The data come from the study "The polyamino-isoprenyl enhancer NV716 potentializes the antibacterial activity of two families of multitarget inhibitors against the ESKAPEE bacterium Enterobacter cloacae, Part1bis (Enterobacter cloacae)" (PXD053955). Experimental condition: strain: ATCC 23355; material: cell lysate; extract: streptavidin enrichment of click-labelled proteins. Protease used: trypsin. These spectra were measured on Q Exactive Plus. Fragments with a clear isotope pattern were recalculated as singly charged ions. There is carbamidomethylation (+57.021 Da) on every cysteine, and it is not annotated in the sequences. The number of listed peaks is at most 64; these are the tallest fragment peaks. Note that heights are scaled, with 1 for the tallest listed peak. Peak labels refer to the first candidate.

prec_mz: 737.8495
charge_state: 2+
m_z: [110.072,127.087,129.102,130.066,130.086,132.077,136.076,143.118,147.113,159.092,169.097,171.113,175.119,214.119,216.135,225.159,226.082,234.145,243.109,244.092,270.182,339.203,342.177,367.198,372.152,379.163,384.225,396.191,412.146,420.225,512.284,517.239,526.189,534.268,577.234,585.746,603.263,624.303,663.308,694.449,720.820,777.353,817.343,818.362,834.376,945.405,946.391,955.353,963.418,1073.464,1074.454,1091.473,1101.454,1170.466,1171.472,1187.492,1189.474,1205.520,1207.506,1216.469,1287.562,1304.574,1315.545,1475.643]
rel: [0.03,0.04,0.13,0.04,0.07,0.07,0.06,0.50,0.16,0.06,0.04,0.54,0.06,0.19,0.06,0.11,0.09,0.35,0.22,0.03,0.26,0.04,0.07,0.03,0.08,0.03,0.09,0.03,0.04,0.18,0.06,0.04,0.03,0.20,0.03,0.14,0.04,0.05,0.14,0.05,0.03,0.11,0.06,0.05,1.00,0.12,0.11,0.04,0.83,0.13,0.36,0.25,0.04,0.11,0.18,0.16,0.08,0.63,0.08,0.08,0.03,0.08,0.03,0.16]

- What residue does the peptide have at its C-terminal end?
  Lysine (K).

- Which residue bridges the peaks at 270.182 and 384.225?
  The spacing of 114.043 matches asparagine (N), whose residue mass is 114.043.

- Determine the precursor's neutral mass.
  The calculation (m/z − 1.00728) × 2 returns 1473.684 Da.

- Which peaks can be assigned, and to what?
  y7 = 834.376 | y8 = 963.418 | y10 = 1205.520 | b2 = 171.113 | a2 = 143.118 | y9-NH3 = 1074.454 | y2 = 234.145 | b3 = 270.182 | y9 = 1091.473 | internal NQ = 243.109 | y4 = 534.268 | internal VN = 214.119 | y3 = 420.225 | y1 = 147.113 | y5 = 663.308 | y9-H2O = 1073.464 | y1-H2O = 129.102 | y8-H2O = 945.405 | y6 = 777.353 | y8-NH3 = 946.391 | b4 = 384.225 | internal NE-H2O = 226.082 | internal NQE = 372.152 | internal VNQ = 342.177 | y1-NH3 = 130.086 | immonium W = 159.092 | b5 = 512.284 | y2-H2O = 216.135 | y7-NH3 = 817.343 | b6-NH3 = 624.303 | y10(2+) = 603.263 | y4-NH3 = 517.239 | internal NE = 244.092 | y11-NH3 = 1287.562 | b4-NH3 = 367.198

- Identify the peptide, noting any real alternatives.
  GLVNQEGNENWSK
Posterior probability: 0.99
Alternative assignments: nothing close

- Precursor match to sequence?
  Calculated m/z 737.8497 implies an error of -0.3 ppm.

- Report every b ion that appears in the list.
  b2, b3, b4 and b5.

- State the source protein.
  Fumarate reductase flavoprotein subunit (frdA, A0A7H8U9Y7), residues 439 to 451.

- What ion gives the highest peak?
  m/z 834.376: y7, the last 7 residues (GNENWSK), charge 1+.